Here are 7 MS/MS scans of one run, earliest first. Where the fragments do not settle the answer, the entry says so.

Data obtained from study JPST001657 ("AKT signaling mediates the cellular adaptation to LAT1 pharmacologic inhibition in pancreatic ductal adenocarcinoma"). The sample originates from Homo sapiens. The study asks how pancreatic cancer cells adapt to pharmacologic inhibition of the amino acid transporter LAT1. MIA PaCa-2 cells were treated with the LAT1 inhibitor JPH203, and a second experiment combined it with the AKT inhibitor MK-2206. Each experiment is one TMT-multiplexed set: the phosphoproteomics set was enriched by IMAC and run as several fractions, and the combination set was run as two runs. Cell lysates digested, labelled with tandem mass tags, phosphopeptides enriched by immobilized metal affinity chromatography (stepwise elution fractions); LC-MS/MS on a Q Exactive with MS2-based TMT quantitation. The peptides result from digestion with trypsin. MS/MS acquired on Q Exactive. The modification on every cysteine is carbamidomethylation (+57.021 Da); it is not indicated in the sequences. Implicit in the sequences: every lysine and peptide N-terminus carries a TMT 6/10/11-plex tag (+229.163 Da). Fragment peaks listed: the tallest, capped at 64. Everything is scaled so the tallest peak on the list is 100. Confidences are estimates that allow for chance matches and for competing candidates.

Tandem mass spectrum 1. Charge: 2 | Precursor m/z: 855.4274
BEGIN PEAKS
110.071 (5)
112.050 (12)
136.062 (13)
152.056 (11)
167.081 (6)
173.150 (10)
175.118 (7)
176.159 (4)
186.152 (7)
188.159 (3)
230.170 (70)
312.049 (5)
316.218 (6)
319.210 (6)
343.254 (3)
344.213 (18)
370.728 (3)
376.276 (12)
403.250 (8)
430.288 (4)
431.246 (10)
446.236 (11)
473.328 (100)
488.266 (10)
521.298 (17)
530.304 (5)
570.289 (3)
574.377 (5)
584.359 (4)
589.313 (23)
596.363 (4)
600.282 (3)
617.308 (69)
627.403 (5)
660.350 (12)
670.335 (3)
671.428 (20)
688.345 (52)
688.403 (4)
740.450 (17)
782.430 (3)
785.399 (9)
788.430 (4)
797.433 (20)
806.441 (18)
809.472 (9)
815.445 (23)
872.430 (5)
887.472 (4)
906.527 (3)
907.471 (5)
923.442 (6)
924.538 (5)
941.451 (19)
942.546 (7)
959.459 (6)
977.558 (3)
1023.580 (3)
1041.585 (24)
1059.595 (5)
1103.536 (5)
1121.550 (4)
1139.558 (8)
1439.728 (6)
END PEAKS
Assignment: NSGEAPSS(+79.97)PTPK, very strong, 99%
Matched intensity: 63%
Cleavages seen: 11 of 11
Protein's organism: Homo sapiens
Identified fragments:
BEGIN PEAKS
110.071 (5) n/a
112.050 (12) n/a
136.062 (13) n/a
152.056 (11) n/a
167.081 (6) n/a
173.150 (10) n/a
175.118 (7) n/a
176.159 (4) n/a
186.152 (7) n/a
188.159 (3) n/a
230.170 (70) whole tag
312.049 (5) n/a
316.218 (6) a(1)
319.210 (6) n/a
343.254 (3) n/a
344.213 (18) b(1)
370.728 (3) n/a
376.276 (12) y(1)
403.250 (8) a(2)
430.288 (4) n/a
431.246 (10) b(2)
446.236 (11) n/a
473.328 (100) y(2)
488.266 (10) b(3)
521.298 (17) n/a
530.304 (5) n/a
570.289 (3) n/a
574.377 (5) y(3)
584.359 (4) n/a
589.313 (23) a(4)
596.363 (4) n/a
600.282 (3) b(4)-NH3
617.308 (69) b(4)
627.403 (5) n/a
660.350 (12) a(5)
670.335 (3) b(5)-H2O
671.428 (20) y(4)
688.345 (52) b(5)
688.403 (4) n/a
740.450 (17) y(5)-H3PO4
782.430 (3) n/a
785.399 (9) b(6)
788.430 (4) n/a
797.433 (20) n/a
806.441 (18) parent-H3PO4²⁺
809.472 (9) n/a
815.445 (23) n/a
872.430 (5) b(7)
887.472 (4) n/a
906.527 (3) n/a
907.471 (5) n/a
923.442 (6) n/a
924.538 (5) y(7)-H3PO4
941.451 (19) b(8)-H3PO4
942.546 (7) n/a
959.459 (6) n/a
977.558 (3) n/a
1023.580 (3) n/a
1041.585 (24) n/a
1059.595 (5) n/a
1103.536 (5) n/a
1121.550 (4) n/a
1139.558 (8) b(10)-H3PO4
1439.728 (6) n/a
END PEAKS

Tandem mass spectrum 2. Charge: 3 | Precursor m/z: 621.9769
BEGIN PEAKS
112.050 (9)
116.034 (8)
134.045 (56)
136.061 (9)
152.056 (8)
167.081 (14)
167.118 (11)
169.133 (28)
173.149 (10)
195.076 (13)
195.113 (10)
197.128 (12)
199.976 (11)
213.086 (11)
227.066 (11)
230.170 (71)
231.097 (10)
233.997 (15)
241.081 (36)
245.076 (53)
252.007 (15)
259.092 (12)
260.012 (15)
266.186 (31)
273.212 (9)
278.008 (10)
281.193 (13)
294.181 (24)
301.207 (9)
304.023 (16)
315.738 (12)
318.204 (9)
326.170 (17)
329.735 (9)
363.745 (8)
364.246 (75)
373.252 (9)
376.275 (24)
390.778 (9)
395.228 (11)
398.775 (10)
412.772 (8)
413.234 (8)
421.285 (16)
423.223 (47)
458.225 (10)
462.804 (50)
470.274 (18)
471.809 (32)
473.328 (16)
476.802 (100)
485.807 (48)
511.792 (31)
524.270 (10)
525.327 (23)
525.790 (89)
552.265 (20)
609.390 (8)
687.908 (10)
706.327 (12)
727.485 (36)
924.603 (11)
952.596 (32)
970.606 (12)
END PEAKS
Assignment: AKS(+79.97)PQPPVEEED, very strong, 99%
Matched intensity: 50%
Cleavages seen: 5 of 11
Protein's organism: Homo sapiens
Identified fragments:
BEGIN PEAKS
112.050 (9) n/a
116.034 (8) y(1)-H2O
134.045 (56) y(1)
136.061 (9) n/a
152.056 (8) n/a
167.081 (14) n/a
167.118 (11) n/a
169.133 (28) n/a
173.149 (10) n/a
195.076 (13) n/a
195.113 (10) n/a
197.128 (12) n/a
199.976 (11) n/a
213.086 (11) n/a
227.066 (11) n/a
230.170 (71) whole tag
231.097 (10) n/a
233.997 (15) n/a
241.081 (36) n/a
245.076 (53) y(2)-H2O
252.007 (15) n/a
259.092 (12) n/a
260.012 (15) n/a
266.186 (31) n/a
273.212 (9) a(1)
278.008 (10) n/a
281.193 (13) n/a
294.181 (24) internal PPV
301.207 (9) b(1)
304.023 (16) n/a
315.738 (12) n/a
318.204 (9) n/a
326.170 (17) internal PVE
329.735 (9) b(2)²⁺
363.745 (8) n/a
364.246 (75) b(3)-H3PO4²⁺
373.252 (9) n/a
376.275 (24) n/a
390.778 (9) n/a
395.228 (11) n/a
398.775 (10) n/a
412.772 (8) b(4)-H3PO4²⁺
413.234 (8) b(3)²⁺
421.285 (16) n/a
423.223 (47) internal PPVE
458.225 (10) n/a
462.804 (50) n/a
470.274 (18) n/a
471.809 (32) n/a
473.328 (16) n/a
476.802 (100) b(5)-H3PO4²⁺
485.807 (48) n/a
511.792 (31) n/a
524.270 (10) n/a
525.327 (23) b(6)-H3PO4²⁺
525.790 (89) b(5)²⁺
552.265 (20) internal PPVEE
609.390 (8) n/a
687.908 (10) b(9)-H3PO4²⁺
706.327 (12) n/a
727.485 (36) b(3)-H3PO4
924.603 (11) n/a
952.596 (32) b(5)-H3PO4
970.606 (12) n/a
END PEAKS

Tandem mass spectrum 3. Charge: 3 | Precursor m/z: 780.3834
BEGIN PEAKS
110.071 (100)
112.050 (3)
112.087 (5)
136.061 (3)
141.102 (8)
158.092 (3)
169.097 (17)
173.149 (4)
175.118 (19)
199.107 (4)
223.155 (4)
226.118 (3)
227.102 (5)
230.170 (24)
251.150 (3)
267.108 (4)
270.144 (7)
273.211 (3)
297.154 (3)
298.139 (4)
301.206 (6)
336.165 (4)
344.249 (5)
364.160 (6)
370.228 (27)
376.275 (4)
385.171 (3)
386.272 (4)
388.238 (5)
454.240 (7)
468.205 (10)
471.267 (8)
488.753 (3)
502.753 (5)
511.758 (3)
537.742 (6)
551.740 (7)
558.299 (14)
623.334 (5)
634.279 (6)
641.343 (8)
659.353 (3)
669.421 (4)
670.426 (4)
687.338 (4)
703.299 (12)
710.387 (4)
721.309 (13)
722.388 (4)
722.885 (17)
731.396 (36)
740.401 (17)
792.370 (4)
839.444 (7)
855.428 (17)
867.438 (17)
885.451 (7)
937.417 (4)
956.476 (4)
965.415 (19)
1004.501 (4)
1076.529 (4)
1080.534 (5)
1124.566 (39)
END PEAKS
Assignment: AS(+79.97)PSSPEHLPATPAESPAQR, strong, 95%
Matched intensity: 71%
Cleavages seen: 11 of 19
Protein's organism: Homo sapiens
Identified fragments:
BEGIN PEAKS
110.071 (100) Imm-H
112.050 (3) n/a
112.087 (5) Imm-R-NH3
136.061 (3) n/a
141.102 (8) internal PA-CO
158.092 (3) y(1)-NH3
169.097 (17) internal PA
173.149 (4) n/a
175.118 (19) y(1)
199.107 (4) internal TP
223.155 (4) internal HL-CO
226.118 (3) n/a
227.102 (5) internal PE
230.170 (24) whole tag
251.150 (3) internal HL
267.108 (4) internal EH
270.144 (7) internal PAT
273.211 (3) a(1)
297.154 (3) internal PAQ
298.139 (4) internal PAE
301.206 (6) b(1)
336.165 (4) n/a
344.249 (5) n/a
364.160 (6) internal PEH
370.228 (27) b(2)-H3PO4
376.275 (4) n/a
385.171 (3) internal PAES
386.272 (4) n/a
388.238 (5) n/a
454.240 (7) y(4)-NH3
468.205 (10) b(2)
471.267 (8) y(4)
488.753 (3) n/a
502.753 (5) b(8)-H3PO4²⁺
511.758 (3) n/a
537.742 (6) n/a
551.740 (7) b(8)²⁺
558.299 (14) y(5)
623.334 (5) n/a
634.279 (6) b(4)-H2O
641.343 (8) b(5)-H3PO4
659.353 (3) n/a
669.421 (4) n/a
670.426 (4) n/a
687.338 (4) y(6)
703.299 (12) n/a
710.387 (4) n/a
721.309 (13) b(5)-H2O
722.388 (4) n/a
722.885 (17) n/a
731.396 (36) n/a
740.401 (17) n/a
792.370 (4) n/a
839.444 (7) n/a
855.428 (17) y(8)
867.438 (17) b(7)-H3PO4
885.451 (7) n/a
937.417 (4) a(7)
956.476 (4) y(9)
965.415 (19) b(7)
1004.501 (4) b(8)-H3PO4
1076.529 (4) n/a
1080.534 (5) n/a
1124.566 (39) y(11)
END PEAKS

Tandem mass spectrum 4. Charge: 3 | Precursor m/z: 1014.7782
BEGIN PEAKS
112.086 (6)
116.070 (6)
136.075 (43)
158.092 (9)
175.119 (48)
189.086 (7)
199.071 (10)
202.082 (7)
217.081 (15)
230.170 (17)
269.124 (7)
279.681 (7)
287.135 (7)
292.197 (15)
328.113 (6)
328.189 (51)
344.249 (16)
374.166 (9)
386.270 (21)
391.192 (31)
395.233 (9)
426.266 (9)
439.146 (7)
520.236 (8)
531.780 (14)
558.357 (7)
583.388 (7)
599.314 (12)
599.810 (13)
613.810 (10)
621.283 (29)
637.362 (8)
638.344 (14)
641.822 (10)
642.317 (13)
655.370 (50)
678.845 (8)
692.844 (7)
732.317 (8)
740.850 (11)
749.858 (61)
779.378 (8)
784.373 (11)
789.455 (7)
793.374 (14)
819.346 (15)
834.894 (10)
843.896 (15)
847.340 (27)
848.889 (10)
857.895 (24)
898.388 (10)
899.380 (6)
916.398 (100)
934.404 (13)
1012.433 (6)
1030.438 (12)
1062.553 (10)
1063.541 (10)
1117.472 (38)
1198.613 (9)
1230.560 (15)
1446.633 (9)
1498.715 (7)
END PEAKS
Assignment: RGPNYTSGYGTNSELSNPS(+79.97)ETESER picked at isotope +1, moderate, 80%; alternatively RGPN(+0.98)YTSGYGT(+79.97)NSELSNPSETESER, very weak, 15%
Protein's organism: Homo sapiens
Identified fragments, assuming the first:
BEGIN PEAKS
112.086 (6) Imm-R-NH3
116.070 (6) n/a
136.075 (43) Imm-Y
158.092 (9) y(1)-NH3
175.119 (48) y(1)
189.086 (7) internal TS
199.071 (10) internal SE-H2O
202.082 (7) internal NS
217.081 (15) internal SE
230.170 (17) whole tag
269.124 (7) internal GPN
279.681 (7) n/a
287.135 (7) y(2)-NH3
292.197 (15) n/a
328.113 (6) n/a
328.189 (51) n/a
344.249 (16) n/a
374.166 (9) y(3)-NH3
386.270 (21) b(1)
391.192 (31) y(3)
395.233 (9) n/a
426.266 (9) b(2)-NH3
439.146 (7) n/a
520.236 (8) y(4)
531.780 (14) b(8)²⁺
558.357 (7) n/a
583.388 (7) n/a
599.314 (12) n/a
599.810 (13) n/a
613.810 (10) n/a
621.283 (29) y(5)
637.362 (8) b(4)-NH3
638.344 (14) n/a
641.822 (10) b(10)²⁺
642.317 (13) b(10)²⁺+i
655.370 (50) n/a
678.845 (8) n/a
692.844 (7) n/a
732.317 (8) y(6)-H2O
740.850 (11) b(12)-NH3²⁺
749.858 (61) n/a
779.378 (8) n/a
784.373 (11) b(13)-NH3²⁺
789.455 (7) n/a
793.374 (14) n/a
819.346 (15) y(7)-H3PO4
834.894 (10) n/a
843.896 (15) n/a
847.340 (27) n/a
848.889 (10) b(14)-NH3²⁺
857.895 (24) n/a
898.388 (10) n/a
899.380 (6) n/a
916.398 (100) y(8)-H3PO4
934.404 (13) n/a
1012.433 (6) n/a
1030.438 (12) y(9)-H3PO4
1062.553 (10) b(8)
1063.541 (10) n/a
1117.472 (38) y(10)-H3PO4
1198.613 (9) n/a
1230.560 (15) y(11)-H3PO4
1446.633 (9) y(13)-H3PO4
1498.715 (7) n/a
END PEAKS

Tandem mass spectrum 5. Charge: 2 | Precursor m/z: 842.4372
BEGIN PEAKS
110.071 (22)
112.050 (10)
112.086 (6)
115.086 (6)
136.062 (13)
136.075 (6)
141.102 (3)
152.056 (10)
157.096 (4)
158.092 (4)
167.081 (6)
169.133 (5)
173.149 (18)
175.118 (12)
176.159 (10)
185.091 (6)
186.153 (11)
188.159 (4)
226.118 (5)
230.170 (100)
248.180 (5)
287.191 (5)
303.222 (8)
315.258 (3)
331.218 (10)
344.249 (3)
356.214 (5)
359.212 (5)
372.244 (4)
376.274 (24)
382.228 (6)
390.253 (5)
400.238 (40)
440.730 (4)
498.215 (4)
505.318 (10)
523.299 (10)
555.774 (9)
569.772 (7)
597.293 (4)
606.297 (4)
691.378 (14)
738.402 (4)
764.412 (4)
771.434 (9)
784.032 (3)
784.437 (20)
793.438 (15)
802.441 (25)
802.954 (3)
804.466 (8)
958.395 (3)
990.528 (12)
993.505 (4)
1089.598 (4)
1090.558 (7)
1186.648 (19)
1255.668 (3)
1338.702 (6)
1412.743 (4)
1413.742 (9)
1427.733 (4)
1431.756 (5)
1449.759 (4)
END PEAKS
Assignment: TS(+79.97)PVGEIGEEK, very strong, 99%
Matched intensity: 44%
Cleavages seen: 8 of 10
Protein's organism: Homo sapiens
Identified fragments:
BEGIN PEAKS
110.071 (22) n/a
112.050 (10) n/a
112.086 (6) n/a
115.086 (6) n/a
136.062 (13) n/a
136.075 (6) n/a
141.102 (3) n/a
152.056 (10) n/a
157.096 (4) n/a
158.092 (4) n/a
167.081 (6) n/a
169.133 (5) n/a
173.149 (18) n/a
175.118 (12) n/a
176.159 (10) n/a
185.091 (6) n/a
186.153 (11) n/a
188.159 (4) n/a
226.118 (5) n/a
230.170 (100) whole tag
248.180 (5) n/a
287.191 (5) n/a
303.222 (8) a(1)
315.258 (3) n/a
331.218 (10) b(1)
344.249 (3) n/a
356.214 (5) n/a
359.212 (5) n/a
372.244 (4) n/a
376.274 (24) y(1)
382.228 (6) n/a
390.253 (5) n/a
400.238 (40) b(2)-H3PO4
440.730 (4) n/a
498.215 (4) b(2)
505.318 (10) y(2)
523.299 (10) n/a
555.774 (9) n/a
569.772 (7) n/a
597.293 (4) n/a
606.297 (4) n/a
691.378 (14) y(4)
738.402 (4) n/a
764.412 (4) n/a
771.434 (9) n/a
784.032 (3) n/a
784.437 (20) n/a
793.438 (15) parent-H3PO4²⁺
802.441 (25) n/a
802.954 (3) n/a
804.466 (8) y(5)
958.395 (3) n/a
990.528 (12) y(7)
993.505 (4) n/a
1089.598 (4) y(8)
1090.558 (7) n/a
1186.648 (19) y(9)
1255.668 (3) y(10)-H3PO4
1338.702 (6) n/a
1412.743 (4) n/a
1413.742 (9) n/a
1427.733 (4) n/a
1431.756 (5) n/a
1449.759 (4) n/a
END PEAKS

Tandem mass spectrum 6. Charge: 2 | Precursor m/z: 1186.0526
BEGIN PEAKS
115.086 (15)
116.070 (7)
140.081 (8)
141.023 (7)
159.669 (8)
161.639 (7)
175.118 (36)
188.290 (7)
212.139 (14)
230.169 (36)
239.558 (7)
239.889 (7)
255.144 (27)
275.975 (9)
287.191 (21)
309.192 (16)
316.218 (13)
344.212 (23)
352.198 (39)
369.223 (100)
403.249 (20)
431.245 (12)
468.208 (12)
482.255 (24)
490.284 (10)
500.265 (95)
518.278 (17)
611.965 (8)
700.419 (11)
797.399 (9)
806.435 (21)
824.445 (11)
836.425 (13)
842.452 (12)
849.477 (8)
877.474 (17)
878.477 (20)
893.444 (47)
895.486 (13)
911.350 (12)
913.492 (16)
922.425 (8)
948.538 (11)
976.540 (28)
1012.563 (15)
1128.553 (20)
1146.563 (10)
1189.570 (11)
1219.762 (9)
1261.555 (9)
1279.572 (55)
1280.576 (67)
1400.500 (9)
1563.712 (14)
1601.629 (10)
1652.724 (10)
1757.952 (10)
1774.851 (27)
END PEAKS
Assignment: GGSS(+79.97)PLNAVPCEGPPGSEPPR, very strong, 99%
Matched intensity: 60%
Cleavages seen: 11 of 20
Protein's organism: Homo sapiens
Identified fragments:
BEGIN PEAKS
115.086 (15) n/a
116.070 (7) n/a
140.081 (8) n/a
141.023 (7) n/a
159.669 (8) n/a
161.639 (7) n/a
175.118 (36) y(1)
188.290 (7) n/a
212.139 (14) n/a
230.169 (36) whole tag
239.558 (7) n/a
239.889 (7) n/a
255.144 (27) y(2)-NH3
275.975 (9) n/a
287.191 (21) b(1)
309.192 (16) n/a
316.218 (13) a(2)
344.212 (23) b(2)
352.198 (39) y(3)-NH3
369.223 (100) y(3)
403.249 (20) a(3)
431.245 (12) b(3)
468.208 (12) internal PPGSE
482.255 (24) n/a
490.284 (10) n/a
500.265 (95) b(4)-H3PO4
518.278 (17) n/a
611.965 (8) n/a
700.419 (11) n/a
797.399 (9) n/a
806.435 (21) n/a
824.445 (11) b(7)-H3PO4
836.425 (13) y(8)
842.452 (12) n/a
849.477 (8) n/a
877.474 (17) n/a
878.477 (20) n/a
893.444 (47) y(9)
895.486 (13) b(8)-H3PO4
911.350 (12) n/a
913.492 (16) n/a
922.425 (8) b(7)
948.538 (11) n/a
976.540 (28) n/a
1012.563 (15) n/a
1128.553 (20) n/a
1146.563 (10) n/a
1189.570 (11) b(10)
1219.762 (9) n/a
1261.555 (9) y(12)-H2O
1279.572 (55) y(12)
1280.576 (67) y(12)+i
1400.500 (9) n/a
1563.712 (14) y(15)
1601.629 (10) n/a
1652.724 (10) n/a
1757.952 (10) n/a
1774.851 (27) n/a
END PEAKS

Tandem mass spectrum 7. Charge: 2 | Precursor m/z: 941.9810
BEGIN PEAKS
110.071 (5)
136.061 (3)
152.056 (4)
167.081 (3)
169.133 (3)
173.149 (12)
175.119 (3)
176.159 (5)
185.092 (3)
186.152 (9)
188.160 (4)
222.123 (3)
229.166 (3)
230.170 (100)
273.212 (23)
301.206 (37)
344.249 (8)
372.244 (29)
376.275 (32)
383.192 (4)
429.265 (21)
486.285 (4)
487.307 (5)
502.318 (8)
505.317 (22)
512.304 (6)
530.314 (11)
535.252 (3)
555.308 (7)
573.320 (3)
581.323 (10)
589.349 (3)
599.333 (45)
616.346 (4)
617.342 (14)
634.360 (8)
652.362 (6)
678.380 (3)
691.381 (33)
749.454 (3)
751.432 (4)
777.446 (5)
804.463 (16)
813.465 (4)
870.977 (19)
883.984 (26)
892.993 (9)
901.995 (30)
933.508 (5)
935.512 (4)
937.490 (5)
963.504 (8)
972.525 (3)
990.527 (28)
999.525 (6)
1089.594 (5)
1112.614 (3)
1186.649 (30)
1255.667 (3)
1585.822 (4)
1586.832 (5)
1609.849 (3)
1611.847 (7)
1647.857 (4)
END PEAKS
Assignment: AAGTS(+79.97)PVGEIGEEK, very strong, 99%
Matched intensity: 66%
Cleavages seen: 13 of 13
Protein's organism: Homo sapiens
Identified fragments:
BEGIN PEAKS
110.071 (5) n/a
136.061 (3) n/a
152.056 (4) n/a
167.081 (3) n/a
169.133 (3) n/a
173.149 (12) n/a
175.119 (3) n/a
176.159 (5) n/a
185.092 (3) n/a
186.152 (9) n/a
188.160 (4) n/a
222.123 (3) n/a
229.166 (3) n/a
230.170 (100) whole tag
273.212 (23) a(1)
301.206 (37) b(1)
344.249 (8) a(2)
372.244 (29) b(2)
376.275 (32) y(1)
383.192 (4) internal PVGE
429.265 (21) b(3)
486.285 (4) n/a
487.307 (5) y(2)-H2O
502.318 (8) a(4)
505.317 (22) y(2)
512.304 (6) b(4)-H2O
530.314 (11) b(4)
535.252 (3) n/a
555.308 (7) n/a
573.320 (3) n/a
581.323 (10) n/a
589.349 (3) n/a
599.333 (45) b(5)-H3PO4
616.346 (4) y(3)-H2O
617.342 (14) n/a
634.360 (8) y(3)
652.362 (6) n/a
678.380 (3) n/a
691.381 (33) y(4)
749.454 (3) n/a
751.432 (4) n/a
777.446 (5) n/a
804.463 (16) y(5)
813.465 (4) n/a
870.977 (19) n/a
883.984 (26) n/a
892.993 (9) parent-H3PO4²⁺
901.995 (30) n/a
933.508 (5) y(6)
935.512 (4) n/a
937.490 (5) n/a
963.504 (8) n/a
972.525 (3) y(7)-H2O
990.527 (28) y(7)
999.525 (6) n/a
1089.594 (5) y(8)
1112.614 (3) n/a
1186.649 (30) y(9)
1255.667 (3) y(10)-H3PO4
1585.822 (4) n/a
1586.832 (5) n/a
1609.849 (3) n/a
1611.847 (7) n/a
1647.857 (4) n/a
END PEAKS